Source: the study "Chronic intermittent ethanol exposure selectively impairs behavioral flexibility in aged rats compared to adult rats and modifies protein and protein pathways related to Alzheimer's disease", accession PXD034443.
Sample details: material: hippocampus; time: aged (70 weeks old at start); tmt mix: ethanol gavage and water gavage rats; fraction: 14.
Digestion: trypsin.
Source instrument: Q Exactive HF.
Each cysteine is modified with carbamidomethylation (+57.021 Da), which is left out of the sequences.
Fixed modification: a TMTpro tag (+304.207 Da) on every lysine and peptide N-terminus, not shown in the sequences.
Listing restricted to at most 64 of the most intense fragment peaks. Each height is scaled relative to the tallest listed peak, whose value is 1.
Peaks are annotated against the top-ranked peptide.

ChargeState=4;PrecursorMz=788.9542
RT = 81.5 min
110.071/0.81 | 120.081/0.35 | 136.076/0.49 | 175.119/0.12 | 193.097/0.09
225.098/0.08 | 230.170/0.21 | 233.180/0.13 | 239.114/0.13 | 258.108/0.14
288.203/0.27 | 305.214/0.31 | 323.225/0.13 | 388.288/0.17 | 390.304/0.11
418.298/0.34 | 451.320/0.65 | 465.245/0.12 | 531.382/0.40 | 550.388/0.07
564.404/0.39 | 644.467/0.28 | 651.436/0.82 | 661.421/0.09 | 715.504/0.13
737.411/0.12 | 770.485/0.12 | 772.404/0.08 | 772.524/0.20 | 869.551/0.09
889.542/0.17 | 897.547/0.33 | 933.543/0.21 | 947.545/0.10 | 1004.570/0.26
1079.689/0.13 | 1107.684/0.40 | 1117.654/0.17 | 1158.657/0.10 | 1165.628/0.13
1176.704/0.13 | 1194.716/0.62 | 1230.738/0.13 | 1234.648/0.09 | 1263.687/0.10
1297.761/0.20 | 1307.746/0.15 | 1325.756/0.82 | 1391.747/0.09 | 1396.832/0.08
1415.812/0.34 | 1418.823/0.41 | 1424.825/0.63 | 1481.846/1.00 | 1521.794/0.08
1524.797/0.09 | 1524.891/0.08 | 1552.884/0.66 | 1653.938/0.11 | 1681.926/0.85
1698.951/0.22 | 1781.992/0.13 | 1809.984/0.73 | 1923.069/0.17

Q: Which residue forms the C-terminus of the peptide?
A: Lysine, written K.

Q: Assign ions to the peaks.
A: 110.071 -> immonium H; 225.098 -> HS internal; 239.114 -> TH internal; 258.108 -> EQ internal; 305.214 -> tag ion; 451.320 -> y1; 465.245 -> b1; 564.404 -> y2; 651.436 -> y3; 770.485 -> y4-18; 869.551 -> a2; 889.542 -> y5; 897.547 -> b2; 1004.570 -> y6; 1079.689 -> a4; 1107.684 -> b4; 1117.654 -> y7; 1176.704 -> b5-18; 1194.716 -> b5; 1230.738 -> y8; 1297.761 -> a6; 1307.746 -> b6-18; 1325.756 -> b6; 1396.832 -> a7; 1424.825 -> b7; 1481.846 -> b8; 1524.891 -> a9; 1552.884 -> b9; 1653.938 -> y12-18; 1681.926 -> b10; 1781.992 -> a11; 1809.984 -> b11; 1923.069 -> b12

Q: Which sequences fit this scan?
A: CKPISMVGAEQLLLDTHSLK
Estimated confidence: 99%